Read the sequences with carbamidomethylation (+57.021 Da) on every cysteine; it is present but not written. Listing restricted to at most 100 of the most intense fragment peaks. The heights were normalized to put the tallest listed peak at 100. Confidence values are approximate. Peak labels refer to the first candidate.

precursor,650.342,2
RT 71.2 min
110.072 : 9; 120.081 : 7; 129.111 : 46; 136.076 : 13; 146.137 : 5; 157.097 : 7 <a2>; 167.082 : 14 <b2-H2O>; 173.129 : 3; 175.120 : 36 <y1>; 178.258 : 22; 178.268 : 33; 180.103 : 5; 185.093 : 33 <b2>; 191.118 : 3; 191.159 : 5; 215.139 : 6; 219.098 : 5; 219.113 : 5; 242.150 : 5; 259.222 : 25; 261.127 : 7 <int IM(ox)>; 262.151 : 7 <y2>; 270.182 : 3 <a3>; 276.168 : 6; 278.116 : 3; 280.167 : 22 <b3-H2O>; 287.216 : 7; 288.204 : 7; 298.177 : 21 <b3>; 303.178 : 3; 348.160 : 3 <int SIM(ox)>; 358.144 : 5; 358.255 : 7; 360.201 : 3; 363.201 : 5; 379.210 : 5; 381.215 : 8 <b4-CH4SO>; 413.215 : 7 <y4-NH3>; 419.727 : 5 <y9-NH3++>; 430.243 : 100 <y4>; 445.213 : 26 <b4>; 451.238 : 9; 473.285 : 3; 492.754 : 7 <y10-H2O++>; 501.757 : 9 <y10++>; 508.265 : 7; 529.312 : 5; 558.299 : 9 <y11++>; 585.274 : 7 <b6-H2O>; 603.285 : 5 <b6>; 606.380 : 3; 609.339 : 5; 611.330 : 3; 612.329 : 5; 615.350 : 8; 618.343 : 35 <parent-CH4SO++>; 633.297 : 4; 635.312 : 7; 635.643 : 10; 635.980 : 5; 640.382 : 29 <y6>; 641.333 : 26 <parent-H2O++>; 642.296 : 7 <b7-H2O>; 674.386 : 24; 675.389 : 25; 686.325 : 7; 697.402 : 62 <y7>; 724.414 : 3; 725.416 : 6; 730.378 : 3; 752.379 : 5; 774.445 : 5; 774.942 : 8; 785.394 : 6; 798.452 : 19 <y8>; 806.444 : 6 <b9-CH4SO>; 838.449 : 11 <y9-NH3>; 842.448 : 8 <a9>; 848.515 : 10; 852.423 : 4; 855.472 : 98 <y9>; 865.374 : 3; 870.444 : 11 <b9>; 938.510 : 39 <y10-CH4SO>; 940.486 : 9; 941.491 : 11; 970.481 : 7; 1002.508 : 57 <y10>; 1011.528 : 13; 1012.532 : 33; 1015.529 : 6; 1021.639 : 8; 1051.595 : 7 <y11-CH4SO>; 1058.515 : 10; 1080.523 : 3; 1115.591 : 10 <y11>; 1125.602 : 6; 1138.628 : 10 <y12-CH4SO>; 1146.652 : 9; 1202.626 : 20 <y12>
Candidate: PSIM(ox)GTGPIPASR
How sure: 99%
Explained intensity: 59%; Bonds covered: 10 of 12; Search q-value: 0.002; Observed mass: 1298.669 Da; Residues the ladder does not order: P8-I9, P10-A11

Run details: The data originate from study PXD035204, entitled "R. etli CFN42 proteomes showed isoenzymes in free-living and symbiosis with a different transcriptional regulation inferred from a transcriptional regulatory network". Species: Rhizobium etli CFN 42. Comparative proteomics of Rhizobium etli CFN42 grown free-living for 6 h in ammonium-succinate minimal medium versus bacteroids isolated from Phaseolus vulgaris nodules at 18 days post-inoculation. Protein profiles were used to identify condition-specific isoenzymes and to infer transcriptional regulatory networks for each state. Sample details: strain: CFN42; material: bacteroids from root nodules; setting: symbiosis with Phaseolus vulgaris; time: 18 days post-inoculation. Protease used: trypsin. For these measurements the instrument was LTQ and fragmentation was done by HCD.